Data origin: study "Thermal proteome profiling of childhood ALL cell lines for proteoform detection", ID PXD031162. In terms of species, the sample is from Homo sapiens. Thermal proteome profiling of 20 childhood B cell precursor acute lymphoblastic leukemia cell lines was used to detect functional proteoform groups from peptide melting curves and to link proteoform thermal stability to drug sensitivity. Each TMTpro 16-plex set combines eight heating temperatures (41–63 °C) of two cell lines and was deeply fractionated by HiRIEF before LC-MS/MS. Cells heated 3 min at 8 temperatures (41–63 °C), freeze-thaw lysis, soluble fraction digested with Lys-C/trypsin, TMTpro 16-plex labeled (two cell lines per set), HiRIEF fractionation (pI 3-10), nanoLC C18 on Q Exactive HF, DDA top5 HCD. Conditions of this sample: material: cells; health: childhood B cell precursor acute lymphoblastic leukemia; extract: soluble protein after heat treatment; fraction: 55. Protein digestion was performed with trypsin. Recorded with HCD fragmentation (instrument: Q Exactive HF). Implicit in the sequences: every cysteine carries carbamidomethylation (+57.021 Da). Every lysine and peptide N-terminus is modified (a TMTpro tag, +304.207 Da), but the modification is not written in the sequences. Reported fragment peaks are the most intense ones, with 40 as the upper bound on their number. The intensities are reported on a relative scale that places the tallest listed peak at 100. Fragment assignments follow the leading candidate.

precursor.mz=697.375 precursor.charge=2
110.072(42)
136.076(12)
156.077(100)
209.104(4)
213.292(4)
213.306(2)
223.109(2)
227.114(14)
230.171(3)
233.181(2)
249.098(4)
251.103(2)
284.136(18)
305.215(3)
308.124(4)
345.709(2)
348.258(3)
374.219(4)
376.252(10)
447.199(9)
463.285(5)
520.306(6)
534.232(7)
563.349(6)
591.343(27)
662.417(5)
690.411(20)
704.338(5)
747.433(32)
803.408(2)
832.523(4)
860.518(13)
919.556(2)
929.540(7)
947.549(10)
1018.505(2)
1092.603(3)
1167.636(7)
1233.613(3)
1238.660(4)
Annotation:
156.077	y1
227.114	y2
284.136	y3
447.199	y4
534.232	y5
704.338	y7
803.408	y8
1018.505	y11
376.252	b1
463.285	b2
520.306	b3
591.343	b4
690.411	b5
747.433	b6
860.518	b7
947.549	b8
1167.636	b10
209.104	y2-18
929.540	b8-18
1092.603	b9-18
348.258	a1
563.349	a4
662.417	a5
832.523	a7
919.556	a8
223.109	internal-SY-28
251.103	internal-SY
308.124	internal-SYG
110.072	imm H
136.076	imm Y
305.215	whole tag
Call: ASGAVGLSYGAH
How sure: 99%
Other candidates: none found
Calculated monoisotopic mass: 1392.7322 Da; Matched intensity: 93%; Backbone bonds with an ion: 11 of 11; Protein: Isovaleryl-CoA dehydrogenase, mitochondrial (IVD, P26440); Protein's organism: Homo sapiens; Cleavage: one end was not made by the enzyme